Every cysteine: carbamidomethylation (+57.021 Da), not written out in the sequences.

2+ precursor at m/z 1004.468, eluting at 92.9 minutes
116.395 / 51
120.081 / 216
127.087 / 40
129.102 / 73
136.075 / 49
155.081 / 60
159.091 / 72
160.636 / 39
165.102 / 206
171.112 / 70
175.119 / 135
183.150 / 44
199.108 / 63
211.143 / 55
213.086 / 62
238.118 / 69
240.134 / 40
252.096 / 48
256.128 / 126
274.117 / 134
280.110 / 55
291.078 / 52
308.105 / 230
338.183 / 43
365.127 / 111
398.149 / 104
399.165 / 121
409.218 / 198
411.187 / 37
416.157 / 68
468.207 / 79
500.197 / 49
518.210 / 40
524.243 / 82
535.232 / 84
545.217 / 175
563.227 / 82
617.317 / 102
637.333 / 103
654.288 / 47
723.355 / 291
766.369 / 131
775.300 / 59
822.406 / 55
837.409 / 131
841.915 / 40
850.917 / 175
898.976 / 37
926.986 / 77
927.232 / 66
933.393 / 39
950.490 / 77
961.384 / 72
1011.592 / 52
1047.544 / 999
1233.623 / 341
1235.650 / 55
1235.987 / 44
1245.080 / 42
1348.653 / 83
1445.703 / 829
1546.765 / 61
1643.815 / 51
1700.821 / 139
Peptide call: FCGPTPDWPLAELDAYR
Certainty: secure, 99%
Other contenders: none found
Modified residues: only the fixed ones | Elemental formula: C92H130N22O27S | Theoretical neutral mass: 2006.9196 Da | Share of listed intensity explained: 82% | From protein: Uncharacterized protein (Mp_3g13580, A0AAF6B0G0) | Species: Marchantia polymorpha | Neutral mass: 2006.921 Da
Fragment assignments:
116.395 / 51 unassigned
120.081 / 216 imm. F
127.087 / 40 internal-GP-CO
129.102 / 73 unassigned
136.075 / 49 imm. Y
155.081 / 60 internal-GP
159.091 / 72 imm. W
160.636 / 39 unassigned
165.102 / 206 unassigned
171.112 / 70 internal-PT-CO
175.119 / 135 y1+
183.150 / 44 internal-PL-CO
199.108 / 63 internal-PT
211.143 / 55 internal-PL
213.086 / 62 internal-PD
238.118 / 69 internal-GPT-H2O
240.134 / 40 unassigned
252.096 / 48 unassigned
256.128 / 126 internal-GPT
274.117 / 134 unassigned
280.110 / 55 a2+
291.078 / 52 unassigned
308.105 / 230 b2+
338.183 / 43 y2+
365.127 / 111 b3+
398.149 / 104 unassigned
399.165 / 121 internal-PDW
409.218 / 198 y3+
411.187 / 37 internal-PTPD
416.157 / 68 internal-CGPT
468.207 / 79 unassigned
500.197 / 49 unassigned
518.210 / 40 unassigned
524.243 / 82 y4+
535.232 / 84 a5+
545.217 / 175 b5-H2O+
563.227 / 82 b5+
617.317 / 102 y10++
637.333 / 103 y5+
654.288 / 47 unassigned
723.355 / 291 y12++
766.369 / 131 y6+
775.300 / 59 b7+
822.406 / 55 y14++
837.409 / 131 y7+
841.915 / 40 y15-H2O++
850.917 / 175 y15++
898.976 / 37 unassigned
926.986 / 77 unassigned
927.232 / 66 unassigned
933.393 / 39 a8+
950.490 / 77 y8+
961.384 / 72 b8+
1011.592 / 52 unassigned
1047.544 / 999 y9+
1233.623 / 341 y10+
1235.650 / 55 unassigned
1235.987 / 44 unassigned
1245.080 / 42 unassigned
1348.653 / 83 y11+
1445.703 / 829 y12+
1546.765 / 61 y13+
1643.815 / 51 y14+
1700.821 / 139 y15+

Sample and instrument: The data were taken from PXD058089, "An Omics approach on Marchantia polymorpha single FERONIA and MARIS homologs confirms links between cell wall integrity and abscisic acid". Organism(s): Marchantia polymorpha. Sample conditions: run type: fraction series; material: thallus with rhizoids; pooled conditions: Tak-1, Tak-2, Mpfer-1, Mpmri-1; extract: strong cation exchange fractionation; fraction: SCX fraction 8. The protein sample was treated with trypsin for digestion. Mass spectrometer Q Exactive Plus, fragmentation HCD.